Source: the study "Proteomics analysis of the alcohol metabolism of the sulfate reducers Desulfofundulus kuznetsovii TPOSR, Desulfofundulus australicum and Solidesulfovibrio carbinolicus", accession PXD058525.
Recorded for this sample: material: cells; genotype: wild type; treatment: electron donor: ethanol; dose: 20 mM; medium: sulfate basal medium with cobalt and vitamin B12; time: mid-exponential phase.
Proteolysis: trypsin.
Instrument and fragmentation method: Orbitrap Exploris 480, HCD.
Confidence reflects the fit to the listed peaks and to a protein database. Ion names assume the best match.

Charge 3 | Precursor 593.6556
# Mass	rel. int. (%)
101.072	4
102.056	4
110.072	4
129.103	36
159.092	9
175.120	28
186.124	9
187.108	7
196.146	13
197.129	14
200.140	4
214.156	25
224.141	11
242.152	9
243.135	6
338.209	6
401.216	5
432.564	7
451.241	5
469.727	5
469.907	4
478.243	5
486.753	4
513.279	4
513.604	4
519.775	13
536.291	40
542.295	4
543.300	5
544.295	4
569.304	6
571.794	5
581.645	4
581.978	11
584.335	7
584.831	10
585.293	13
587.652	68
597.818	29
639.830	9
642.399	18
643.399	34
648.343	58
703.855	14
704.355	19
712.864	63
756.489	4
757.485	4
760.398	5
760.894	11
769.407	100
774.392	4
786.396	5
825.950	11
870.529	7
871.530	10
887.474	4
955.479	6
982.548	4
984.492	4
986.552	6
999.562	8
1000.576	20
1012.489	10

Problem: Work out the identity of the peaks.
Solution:
101.072: a1
102.056: E immonium
110.072: H immonium
175.120: y1
214.156: a2
224.141: b2-H2O
242.152: b2
243.135: internal LE
338.209: b3-NH3
451.241: y7^2
513.279: b9^2
519.775: y8^2
543.300: y4-NH3
569.304: y9^2
587.652: prec-H2O^3
597.818: y10^2
639.830: y11-NH3^2
648.343: y11^2
703.855: y12-H2O^2
704.355: y12-NH3^2
712.864: y12^2
760.398: y13-H2O^2
760.894: y13-NH3^2
769.407: y13^2
825.950: y14^2

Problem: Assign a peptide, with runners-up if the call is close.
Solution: QLLETGVHFGHQTRR (very high)